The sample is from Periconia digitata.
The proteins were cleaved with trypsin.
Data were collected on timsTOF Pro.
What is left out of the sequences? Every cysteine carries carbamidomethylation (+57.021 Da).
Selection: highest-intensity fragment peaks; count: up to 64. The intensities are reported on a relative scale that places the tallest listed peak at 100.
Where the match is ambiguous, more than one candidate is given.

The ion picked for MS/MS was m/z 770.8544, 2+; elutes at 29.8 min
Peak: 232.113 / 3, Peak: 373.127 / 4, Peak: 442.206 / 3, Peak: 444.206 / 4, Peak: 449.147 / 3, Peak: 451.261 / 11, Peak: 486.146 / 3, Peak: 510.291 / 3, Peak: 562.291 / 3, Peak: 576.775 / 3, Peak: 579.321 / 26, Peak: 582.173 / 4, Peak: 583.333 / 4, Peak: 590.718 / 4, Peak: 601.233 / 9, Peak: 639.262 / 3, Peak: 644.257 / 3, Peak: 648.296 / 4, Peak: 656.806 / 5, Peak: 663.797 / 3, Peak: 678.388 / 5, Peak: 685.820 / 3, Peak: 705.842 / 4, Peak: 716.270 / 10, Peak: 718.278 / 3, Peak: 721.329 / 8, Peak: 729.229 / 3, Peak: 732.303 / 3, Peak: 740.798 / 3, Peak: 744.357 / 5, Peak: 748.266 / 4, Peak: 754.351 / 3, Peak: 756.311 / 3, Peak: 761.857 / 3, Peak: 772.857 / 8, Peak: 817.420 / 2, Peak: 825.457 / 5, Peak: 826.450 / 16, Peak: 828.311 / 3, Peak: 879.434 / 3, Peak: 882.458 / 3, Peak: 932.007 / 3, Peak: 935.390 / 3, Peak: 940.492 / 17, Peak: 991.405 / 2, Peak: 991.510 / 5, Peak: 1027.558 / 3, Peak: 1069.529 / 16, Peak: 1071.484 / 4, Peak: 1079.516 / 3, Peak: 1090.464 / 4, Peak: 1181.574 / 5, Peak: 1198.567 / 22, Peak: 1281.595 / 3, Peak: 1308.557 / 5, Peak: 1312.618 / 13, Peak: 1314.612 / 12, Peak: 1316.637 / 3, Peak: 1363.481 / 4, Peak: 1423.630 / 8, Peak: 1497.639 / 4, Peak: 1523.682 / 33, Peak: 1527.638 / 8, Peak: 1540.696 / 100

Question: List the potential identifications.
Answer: VENEEDFVQLYR
Match confidence: very strong, 99%
Also possible: none close

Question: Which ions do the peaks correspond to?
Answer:
y3 +LYR	451.26
y4 +Q	579.32
y5 +V	678.39
y6 +F	825.46
y7 +D	940.49
y8 +E	1069.53
y9 +E	1198.57
y10 +N	1312.62
y10 2+	656.81
y11 2+ +E	721.33
b6	716.27
b9 +FVQ	1090.46
y4-NH3	562.29
y10-NH3 2+	648.30
y11-H2O	1423.63
precursor-H2O 2+	761.86

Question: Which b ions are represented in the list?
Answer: b6 and b9.

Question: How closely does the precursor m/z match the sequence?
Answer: A theoretical m/z of 770.8675 puts the error at -17.1 ppm.